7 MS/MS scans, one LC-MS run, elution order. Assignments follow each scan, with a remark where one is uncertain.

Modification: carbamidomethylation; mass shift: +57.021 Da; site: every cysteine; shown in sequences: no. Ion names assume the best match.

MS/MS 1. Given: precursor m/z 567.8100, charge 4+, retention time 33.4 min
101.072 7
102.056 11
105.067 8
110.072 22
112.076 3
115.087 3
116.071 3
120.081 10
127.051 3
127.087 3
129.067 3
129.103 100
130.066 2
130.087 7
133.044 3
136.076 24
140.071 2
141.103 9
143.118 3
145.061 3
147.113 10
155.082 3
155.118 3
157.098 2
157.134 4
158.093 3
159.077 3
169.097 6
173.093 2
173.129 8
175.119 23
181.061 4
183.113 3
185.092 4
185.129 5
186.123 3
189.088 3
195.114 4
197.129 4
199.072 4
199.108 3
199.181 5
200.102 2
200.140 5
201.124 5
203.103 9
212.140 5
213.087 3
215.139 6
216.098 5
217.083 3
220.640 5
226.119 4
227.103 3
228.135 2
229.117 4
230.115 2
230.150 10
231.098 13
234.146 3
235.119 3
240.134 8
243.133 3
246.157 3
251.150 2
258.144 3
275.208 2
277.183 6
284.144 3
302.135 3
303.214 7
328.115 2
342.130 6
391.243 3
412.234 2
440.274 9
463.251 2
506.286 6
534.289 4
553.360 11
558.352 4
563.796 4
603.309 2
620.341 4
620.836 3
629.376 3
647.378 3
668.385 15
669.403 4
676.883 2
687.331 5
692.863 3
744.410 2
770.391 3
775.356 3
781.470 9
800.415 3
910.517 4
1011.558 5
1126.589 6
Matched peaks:
ion	m/z
y1 +R	175.12
y2 +K	303.21
y3 +H	440.27
y3++	220.64
y4 +L	553.36
y4++	277.18
y5 +D	668.39
y6 +L	781.47
y6++	391.24
y7 +E	910.52
y8 +T	1011.56
y8++	506.29
y9 +D	1126.59
y9++	563.80
y10++ +L	620.34
y11++ +L	676.88
b2 +TK	230.15
b14+++	534.29
y1-NH3	158.09
b2-H2O	212.14
b3-H2O++	157.10
internal TEA	302.14
Imm-Q	101.07
Imm-E	102.06
Imm-H	110.07
Candidate: TKTEAQKELLDTELDLHKR (0.99)
Precursor mass error: -0.5 ppm
Share of listed intensity explained: 31%
Bonds covered: 12 of 18

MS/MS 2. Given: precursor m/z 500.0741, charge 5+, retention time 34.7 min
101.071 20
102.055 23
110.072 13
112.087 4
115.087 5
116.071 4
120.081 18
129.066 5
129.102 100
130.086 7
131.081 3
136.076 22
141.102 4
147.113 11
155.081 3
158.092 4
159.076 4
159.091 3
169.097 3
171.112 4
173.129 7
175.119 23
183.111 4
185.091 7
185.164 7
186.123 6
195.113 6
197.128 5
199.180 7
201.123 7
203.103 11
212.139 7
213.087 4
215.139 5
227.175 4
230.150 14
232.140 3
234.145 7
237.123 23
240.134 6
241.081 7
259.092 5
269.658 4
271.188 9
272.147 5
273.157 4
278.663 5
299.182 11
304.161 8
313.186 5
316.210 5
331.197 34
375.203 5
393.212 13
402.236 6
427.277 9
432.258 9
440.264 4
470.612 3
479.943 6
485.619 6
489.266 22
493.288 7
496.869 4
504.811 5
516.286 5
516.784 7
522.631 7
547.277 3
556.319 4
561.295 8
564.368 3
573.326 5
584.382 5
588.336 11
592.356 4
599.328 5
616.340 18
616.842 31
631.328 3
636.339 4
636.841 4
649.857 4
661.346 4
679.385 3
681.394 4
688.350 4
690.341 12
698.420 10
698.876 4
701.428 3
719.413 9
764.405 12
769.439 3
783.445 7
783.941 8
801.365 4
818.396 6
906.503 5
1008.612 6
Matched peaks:
ion	m/z
y1 +R	175.12
y2 +E	304.16
y3 +K	432.26
y4 +E	561.30
y5 +E	690.34
y6 +Q	818.40
y14++	906.50
b3 +RAA	299.18
b4 +K	427.28
b5 +E	556.32
b5++	278.66
b12++	719.41
b12+++	479.94
b13++ +Q	783.45
b13+++	522.63
y1-NH3	158.09
y4-H2O++	272.15
y6-NH3	801.37
b5-H2O++	269.66
a3	271.19
Imm-Q	101.07
Imm-E	102.06
Imm-R-NH3	112.09
b13++ 13C	783.94
Candidate: RAAKEEELLRLQQLQEEKER (0.90)
Precursor mass error: -4.6 ppm
Share of listed intensity explained: 24%
Bonds covered: 12 of 19

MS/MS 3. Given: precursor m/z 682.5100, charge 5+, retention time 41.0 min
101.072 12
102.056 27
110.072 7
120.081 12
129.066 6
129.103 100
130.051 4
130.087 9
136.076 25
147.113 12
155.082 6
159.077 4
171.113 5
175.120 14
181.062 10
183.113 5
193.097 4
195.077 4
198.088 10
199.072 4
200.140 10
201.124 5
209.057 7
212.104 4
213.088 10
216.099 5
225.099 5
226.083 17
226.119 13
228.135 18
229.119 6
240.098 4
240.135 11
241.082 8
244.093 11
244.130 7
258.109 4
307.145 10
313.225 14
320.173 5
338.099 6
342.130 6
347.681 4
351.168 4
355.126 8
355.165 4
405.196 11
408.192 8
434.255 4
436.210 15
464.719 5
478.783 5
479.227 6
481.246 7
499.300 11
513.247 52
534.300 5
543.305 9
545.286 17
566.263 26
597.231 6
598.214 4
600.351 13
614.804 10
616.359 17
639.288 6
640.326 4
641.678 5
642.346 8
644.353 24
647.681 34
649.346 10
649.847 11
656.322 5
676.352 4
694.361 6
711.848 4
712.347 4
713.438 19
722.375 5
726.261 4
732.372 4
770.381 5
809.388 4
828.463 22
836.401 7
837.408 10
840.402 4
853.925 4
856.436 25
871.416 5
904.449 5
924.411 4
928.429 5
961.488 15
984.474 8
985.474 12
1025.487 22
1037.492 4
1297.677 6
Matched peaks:
ion	m/z
y1 +K	147.11
y2 +C	307.15
y3 +T	408.19
y4 +A	479.23
y5 +S	566.26
y6 +K	694.36
y6++	347.68
y7 +D	809.39
y7++	405.20
y8 +D	924.41
y9 +L	1037.49
y12++ +KQE	711.85
y15++ +GNL	853.93
y16++ +T	904.45
y1-H2O	129.10
y1-NH3	130.09
y6-H2O	676.35
y11-NH3++	639.29
b2-H2O	225.10
b2-NH3	226.08
b3-NH3	355.13
b5-H2O	597.23
b5-NH3	598.21
a1	101.07
Imm-E	102.06
y12++ 13C	712.35
Candidate: QNENEEEN[Deamidated]LDKEQTGNLKQELDDKSATCK (0.55); else QNENEEENLDKEQ[Deamidated]TGNLKQELDDKSATCK (0.20); else QNENEEENLDKEQTGNLKQELDDKSATCK with an M+1 precursor (0.05)

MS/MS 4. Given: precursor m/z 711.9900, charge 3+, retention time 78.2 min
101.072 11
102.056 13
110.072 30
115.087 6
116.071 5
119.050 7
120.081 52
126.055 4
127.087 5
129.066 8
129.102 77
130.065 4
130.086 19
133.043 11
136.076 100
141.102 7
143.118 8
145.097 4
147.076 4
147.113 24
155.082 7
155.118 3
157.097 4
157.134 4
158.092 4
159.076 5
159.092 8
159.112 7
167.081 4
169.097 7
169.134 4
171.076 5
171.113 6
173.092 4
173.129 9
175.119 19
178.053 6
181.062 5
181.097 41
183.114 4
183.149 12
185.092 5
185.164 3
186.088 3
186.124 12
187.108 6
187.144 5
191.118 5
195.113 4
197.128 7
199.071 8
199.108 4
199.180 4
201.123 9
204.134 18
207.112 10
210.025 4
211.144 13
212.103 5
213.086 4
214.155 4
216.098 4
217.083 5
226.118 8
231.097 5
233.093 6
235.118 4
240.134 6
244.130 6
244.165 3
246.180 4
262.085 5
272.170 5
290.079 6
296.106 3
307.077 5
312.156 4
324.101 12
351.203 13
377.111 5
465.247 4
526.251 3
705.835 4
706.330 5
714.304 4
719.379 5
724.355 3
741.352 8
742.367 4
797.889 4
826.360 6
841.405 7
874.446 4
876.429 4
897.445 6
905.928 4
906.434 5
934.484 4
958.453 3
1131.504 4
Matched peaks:
ion	m/z
y1 +K	147.11
y2 +G	204.13
y3 +F	351.20
y4 +N	465.25
y7 +STA	724.36
y9 +PL	934.48
y12++ +CCR	705.84
y13++ +A	741.35
y14++ +L	797.89
y15++ +S	841.41
y16++ +E	905.93
b2 +YC	324.10
y1-H2O	129.10
y1-NH3	130.09
y2-H2O	186.12
y2-NH3	187.11
b14-H2O++	826.36
a2	296.11
internal CES	377.11
Imm-E	102.06
Imm-F	120.08
Imm-C(cam)	133.04
Imm-Y	136.08
y16++ 13C	906.43
Candidate: YCESLACCRPLSTANFGK (0.99)
Precursor mass error: +1.9 ppm
Share of listed intensity explained: 46%
Bonds covered: 11 of 17

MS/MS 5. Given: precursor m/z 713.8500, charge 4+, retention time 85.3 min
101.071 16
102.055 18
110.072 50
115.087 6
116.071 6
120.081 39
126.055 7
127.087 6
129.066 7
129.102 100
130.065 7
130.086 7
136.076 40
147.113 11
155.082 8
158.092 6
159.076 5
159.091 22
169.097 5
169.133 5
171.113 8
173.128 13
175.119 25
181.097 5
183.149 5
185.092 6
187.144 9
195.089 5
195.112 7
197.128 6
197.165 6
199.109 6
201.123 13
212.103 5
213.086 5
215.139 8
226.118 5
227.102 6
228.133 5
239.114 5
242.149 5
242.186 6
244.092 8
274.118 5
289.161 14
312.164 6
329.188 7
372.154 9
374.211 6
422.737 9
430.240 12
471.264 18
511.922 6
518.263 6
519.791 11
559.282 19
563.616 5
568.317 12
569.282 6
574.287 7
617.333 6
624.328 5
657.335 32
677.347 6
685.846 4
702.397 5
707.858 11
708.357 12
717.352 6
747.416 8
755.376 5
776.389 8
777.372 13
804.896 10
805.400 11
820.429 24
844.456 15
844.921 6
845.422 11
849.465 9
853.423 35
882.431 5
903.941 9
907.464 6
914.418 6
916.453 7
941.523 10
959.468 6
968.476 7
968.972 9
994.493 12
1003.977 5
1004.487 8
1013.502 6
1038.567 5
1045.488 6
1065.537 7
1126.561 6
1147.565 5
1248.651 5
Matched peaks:
ion	m/z
y1 +R	175.12
y3 +PG	329.19
y4 +T	430.24
y5 +E	559.28
y11++	657.34
y12++ +T	707.86
y13++ +H	776.39
y14++ +G	804.90
y15++ +P	853.42
y15+++	569.28
y16++ +T	903.94
y17++ +E	968.48
y18++ +A	1003.98
b2 +KL	242.19
b6	717.35
b7 +Q	845.42
b8 +A	916.45
b9 +E	1045.49
y1-NH3	158.09
y3-NH3	312.16
y15-NH3++	844.92
y17-H2O++	959.47
Imm-Q	101.07
Imm-E	102.06
Imm-H	110.07
Imm-W	159.09
y12++ 13C	708.36
y14++ 13C	805.40
y17++ 13C	968.97
y18++ 13C	1004.49
Candidate: KLSSWDQAETPGHTPSLRWDETPGR with an M+1 precursor (0.90)
Share of listed intensity explained: 37%
Bonds covered: 14 of 24

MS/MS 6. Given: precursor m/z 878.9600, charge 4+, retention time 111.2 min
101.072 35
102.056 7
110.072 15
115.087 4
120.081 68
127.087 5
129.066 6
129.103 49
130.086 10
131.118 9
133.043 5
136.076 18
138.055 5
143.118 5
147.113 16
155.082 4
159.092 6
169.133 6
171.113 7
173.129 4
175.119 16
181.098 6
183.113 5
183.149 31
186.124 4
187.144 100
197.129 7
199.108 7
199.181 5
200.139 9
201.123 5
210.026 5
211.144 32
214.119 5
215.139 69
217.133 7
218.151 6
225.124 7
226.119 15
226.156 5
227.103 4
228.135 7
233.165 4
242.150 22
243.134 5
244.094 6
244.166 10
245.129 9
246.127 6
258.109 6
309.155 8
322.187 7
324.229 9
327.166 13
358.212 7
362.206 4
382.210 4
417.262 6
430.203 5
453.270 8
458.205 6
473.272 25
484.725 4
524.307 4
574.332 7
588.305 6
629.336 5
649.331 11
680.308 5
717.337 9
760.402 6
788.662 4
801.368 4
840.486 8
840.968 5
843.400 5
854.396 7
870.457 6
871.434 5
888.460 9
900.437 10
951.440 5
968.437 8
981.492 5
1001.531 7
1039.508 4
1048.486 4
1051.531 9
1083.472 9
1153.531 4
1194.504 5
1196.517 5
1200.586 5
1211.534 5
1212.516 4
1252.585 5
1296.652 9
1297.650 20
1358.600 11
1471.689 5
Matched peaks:
ion	m/z
y1 +K	147.11
y2 +A	218.15
y5 +GPT	473.27
y6 +D	588.31
y7 +E	717.34
y8 +H	854.40
y9 +N	968.44
y9++	484.73
y10 +D	1083.47
y11 +Q	1211.53
y12 +F	1358.60
y13 +I	1471.69
b2 +TL	215.14
b3 +F	362.21
y1-H2O	129.10
y1-NH3	130.09
y2-H2O	200.14
y2-NH3	201.12
y5-H2O++	228.14
y11-NH3	1194.50
b2-H2O	197.13
a2	187.14
internal PLI	324.23
internal GPTA	327.17
internal LFP	358.21
internal PLIE	453.27
internal PLIEA	524.31
Imm-Q	101.07
Imm-E	102.06
Imm-H	110.07
Imm-F	120.08
Candidate: TLFPLIEAKKKDQVTAQEIFQDNHEDGPTAK with an M+1 precursor (0.90)
Share of listed intensity explained: 51%
Bonds covered: 13 of 30

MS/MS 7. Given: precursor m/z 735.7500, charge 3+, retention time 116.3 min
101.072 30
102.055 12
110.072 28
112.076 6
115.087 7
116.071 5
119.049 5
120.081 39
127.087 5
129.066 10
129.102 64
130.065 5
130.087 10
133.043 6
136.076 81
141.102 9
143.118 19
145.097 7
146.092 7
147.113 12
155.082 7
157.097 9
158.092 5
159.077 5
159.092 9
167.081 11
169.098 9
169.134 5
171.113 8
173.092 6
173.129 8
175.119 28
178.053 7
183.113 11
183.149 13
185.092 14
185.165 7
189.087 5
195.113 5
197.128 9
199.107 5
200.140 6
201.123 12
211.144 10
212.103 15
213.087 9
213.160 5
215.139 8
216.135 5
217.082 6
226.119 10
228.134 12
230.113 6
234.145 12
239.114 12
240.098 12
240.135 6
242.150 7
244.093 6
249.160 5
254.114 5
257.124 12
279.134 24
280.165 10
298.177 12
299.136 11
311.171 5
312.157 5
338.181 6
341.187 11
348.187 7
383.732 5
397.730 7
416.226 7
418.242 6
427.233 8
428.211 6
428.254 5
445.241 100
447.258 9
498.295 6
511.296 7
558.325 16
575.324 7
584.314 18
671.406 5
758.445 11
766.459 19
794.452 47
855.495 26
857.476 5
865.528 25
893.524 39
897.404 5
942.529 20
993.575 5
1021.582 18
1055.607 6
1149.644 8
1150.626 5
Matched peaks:
ion	m/z
y1 +K	147.11
y2 +S	234.15
y3 +N	348.19
y4 +P	445.24
y5 +L	558.33
y6 +L	671.41
y7 +S	758.45
y8 +P	855.50
y8++	428.25
y9 +S	942.53
y10 +L	1055.61
b2 +TA	173.09
b4 +SR	416.23
b6 +PA	584.31
b7++ +P	341.19
b8 +L	794.45
b8++	397.73
b9 +V	893.52
b9++	447.26
b10 +Q	1021.58
b10++	511.30
b11 +Q	1149.64
b11++	575.32
y1-H2O	129.10
y1-NH3	130.09
y2-H2O	216.14
y4-H2O	427.23
y4-NH3	428.21
b2-H2O	155.08
a2	145.10
a8	766.46
a9	865.53
internal LSP-H2O	280.17
internal LSP	298.18
internal PNS	299.14
Imm-Q	101.07
Candidate: TASRPAPLVQQLSPSLLPNSK with an M+1 precursor (0.90)
Share of listed intensity explained: 49%
Bonds covered: 17 of 20

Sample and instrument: The sample was obtained from Homo sapiens. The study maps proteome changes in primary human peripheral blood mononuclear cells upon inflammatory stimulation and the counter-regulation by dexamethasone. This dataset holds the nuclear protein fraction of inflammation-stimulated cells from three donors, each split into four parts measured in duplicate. Experimental condition: material: peripheral blood mononuclear cells; treatment: inflammatory stimulation; extract: nuclear proteins; method: Q Exactive LC-MS/MS. Digestion protease: trypsin. Fragmentation: HCD.